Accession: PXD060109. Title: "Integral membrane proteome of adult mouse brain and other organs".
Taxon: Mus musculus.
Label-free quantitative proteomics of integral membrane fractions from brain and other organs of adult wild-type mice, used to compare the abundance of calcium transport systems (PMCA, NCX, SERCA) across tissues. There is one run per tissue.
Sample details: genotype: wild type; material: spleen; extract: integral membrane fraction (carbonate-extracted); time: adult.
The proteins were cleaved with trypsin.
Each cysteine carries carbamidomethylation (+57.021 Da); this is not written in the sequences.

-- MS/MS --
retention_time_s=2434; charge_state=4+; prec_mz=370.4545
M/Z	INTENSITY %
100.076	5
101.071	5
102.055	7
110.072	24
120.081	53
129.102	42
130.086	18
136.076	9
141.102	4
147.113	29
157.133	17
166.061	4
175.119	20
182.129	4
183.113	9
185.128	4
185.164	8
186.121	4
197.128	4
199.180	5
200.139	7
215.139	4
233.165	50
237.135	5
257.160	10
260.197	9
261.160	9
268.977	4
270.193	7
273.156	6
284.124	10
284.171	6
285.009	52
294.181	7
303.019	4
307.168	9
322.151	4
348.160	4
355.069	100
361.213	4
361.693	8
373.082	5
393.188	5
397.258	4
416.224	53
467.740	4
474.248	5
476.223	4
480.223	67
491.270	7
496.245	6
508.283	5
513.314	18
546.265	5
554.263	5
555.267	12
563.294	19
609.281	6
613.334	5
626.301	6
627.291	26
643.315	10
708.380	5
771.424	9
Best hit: KSGAQVHPEGVELK (0.90)
Chemical formula: C64H107N19O21
Calculated mass: 1477.7889 Da
Mass error: +0.0 ppm
Bond coverage: 5 of 13
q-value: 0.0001
Protein: Guanine nucleotide-exchange factor SEC12 (Preb, Q9WUQ2)
Fragment ions:
  129.102 y1-H2O+
  147.113 y1+
  110.072 imm(H)
  130.086 y1-NH3+
  771.424 y7+
  260.197 y2+
  102.055 imm(E)
  273.156 b3+
  708.380 b7+
  101.071 imm(Q)
  467.740 b9++